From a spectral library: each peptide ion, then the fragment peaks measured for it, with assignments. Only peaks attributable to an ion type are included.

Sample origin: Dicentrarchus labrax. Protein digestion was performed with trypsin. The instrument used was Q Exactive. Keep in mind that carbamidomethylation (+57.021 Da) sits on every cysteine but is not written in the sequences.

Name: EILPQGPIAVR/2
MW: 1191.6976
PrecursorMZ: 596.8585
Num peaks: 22
84.045 47 immonium E-H2O
86.097 999 immonium L/I
101.071 67 immonium Q
175.119 97 y1
198.124 56 int. PQ-CO
199.180 163 int. IL-CO
215.139 632 a2
225.123 95 b2-H2O
226.118 244 int. PQ
227.175 71 int. IL
243.134 464 b2
283.140 65 int. PQG
345.224 73 y3
410.737 124 y8-NH3^2+
419.250 549 y8^2+
475.793 66 y9^2+
555.361 114 y5
612.382 551 y6
723.414 48 y7-NH3
740.440 201 y7
837.493 930 y8
950.577 70 y9
Certainty: secure, 99%